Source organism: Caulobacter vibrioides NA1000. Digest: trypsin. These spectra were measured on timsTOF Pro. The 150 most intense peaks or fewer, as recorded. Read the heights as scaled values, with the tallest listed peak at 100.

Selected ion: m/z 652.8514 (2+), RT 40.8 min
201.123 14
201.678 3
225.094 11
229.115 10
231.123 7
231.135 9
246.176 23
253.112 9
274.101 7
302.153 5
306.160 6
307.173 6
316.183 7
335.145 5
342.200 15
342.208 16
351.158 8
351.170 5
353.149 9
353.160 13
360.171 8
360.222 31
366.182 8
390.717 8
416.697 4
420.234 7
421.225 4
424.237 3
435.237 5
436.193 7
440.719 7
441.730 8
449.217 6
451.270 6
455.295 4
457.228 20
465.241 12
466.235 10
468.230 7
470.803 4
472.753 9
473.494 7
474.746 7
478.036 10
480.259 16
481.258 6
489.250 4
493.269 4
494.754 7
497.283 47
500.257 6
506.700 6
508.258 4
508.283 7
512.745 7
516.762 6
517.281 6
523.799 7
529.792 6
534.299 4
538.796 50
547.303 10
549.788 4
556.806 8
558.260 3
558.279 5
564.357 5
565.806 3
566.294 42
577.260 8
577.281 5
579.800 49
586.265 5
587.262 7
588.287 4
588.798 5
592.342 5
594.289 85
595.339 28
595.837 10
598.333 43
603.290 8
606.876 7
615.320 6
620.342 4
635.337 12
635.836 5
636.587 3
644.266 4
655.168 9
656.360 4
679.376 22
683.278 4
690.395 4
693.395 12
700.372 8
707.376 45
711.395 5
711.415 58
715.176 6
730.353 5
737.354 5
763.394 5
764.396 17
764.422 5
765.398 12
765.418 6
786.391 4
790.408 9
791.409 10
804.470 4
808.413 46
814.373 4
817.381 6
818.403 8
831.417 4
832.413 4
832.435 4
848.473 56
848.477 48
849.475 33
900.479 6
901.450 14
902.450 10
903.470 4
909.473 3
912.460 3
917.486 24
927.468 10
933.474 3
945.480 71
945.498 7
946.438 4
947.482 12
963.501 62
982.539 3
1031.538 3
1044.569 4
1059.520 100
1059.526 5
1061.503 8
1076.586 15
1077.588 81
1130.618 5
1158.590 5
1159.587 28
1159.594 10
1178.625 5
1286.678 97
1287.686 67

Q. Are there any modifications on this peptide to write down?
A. Negative.

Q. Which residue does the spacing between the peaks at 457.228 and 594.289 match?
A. Taking the difference yields 137.061, in agreement with histidine (H), residue mass 137.059.

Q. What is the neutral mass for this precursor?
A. 1303.688 Da, where the mass equals 2 times (m/z − 1.00728).

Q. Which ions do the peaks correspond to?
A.
246.176,y_2
360.222,y_3
497.283,y_4
598.333,y_5
711.415,y_6
848.473,y_7
963.501,y_8
1076.586,y_9
538.796,y_9^2
595.339,y_10^2
229.115,b_2
342.200,b_3
457.228,b_4
594.289,b_5
707.376,b_6
808.413,b_7
945.480,b_8
1059.520,b_9
1158.590,b_10
579.800,b_10^2
480.259,y_4-17
693.395,y_6-18
945.498,y_8-18
529.792,y_9-18^2
790.408,b_7-18
927.468,b_8-18
201.123,a_2
566.294,a_5
679.376,a_6
917.486,a_8
481.258,y_4-17 isotope
595.837,y_10^2 isotope
849.475,y_7 isotope

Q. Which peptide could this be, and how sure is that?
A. DLLDHLTHNVK
Match probability: 99%

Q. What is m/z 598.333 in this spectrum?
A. The peak at m/z 598.333 belongs to y_5, i.e. the last 5 residues (THNVK), charge 1+.

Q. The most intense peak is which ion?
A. What appears at m/z 1059.520 is b_9, namely the first 9 residues (DLLDHLTHN), charge 1+.

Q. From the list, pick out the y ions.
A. y2, y3, y4, y5, y6, y7, y8, y9 and y10.

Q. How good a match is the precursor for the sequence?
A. Since the calculated m/z is 652.8515, the error works out to -0.2 ppm.